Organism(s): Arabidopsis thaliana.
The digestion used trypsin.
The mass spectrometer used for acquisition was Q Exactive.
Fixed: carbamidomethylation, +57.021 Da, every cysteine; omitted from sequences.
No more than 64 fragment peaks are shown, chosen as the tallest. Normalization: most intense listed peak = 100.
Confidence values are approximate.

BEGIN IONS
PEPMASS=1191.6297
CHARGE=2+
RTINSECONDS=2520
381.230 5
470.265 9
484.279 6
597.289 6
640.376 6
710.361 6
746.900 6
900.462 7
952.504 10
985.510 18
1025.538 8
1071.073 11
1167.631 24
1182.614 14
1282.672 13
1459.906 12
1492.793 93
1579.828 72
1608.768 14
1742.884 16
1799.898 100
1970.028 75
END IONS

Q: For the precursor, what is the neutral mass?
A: The neutral mass is 2381.245 Da, from (m/z − 1.00728) × 2.

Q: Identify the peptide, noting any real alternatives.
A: ELAVGLGYSPLDSKELLESFSK (confidence 99%)

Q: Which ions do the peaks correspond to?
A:
470.265 → b5
597.289 → y5
640.376 → b7
710.361 → y6
746.900 → y13^2+
900.462 → y16^2+
952.504 → y8
985.510 → y18^2+
1167.631 → y10
1182.614 → prec-H2O^2+
1282.672 → y11
1492.793 → y13
1579.828 → y14
1742.884 → y15
1799.898 → y16
1970.028 → y18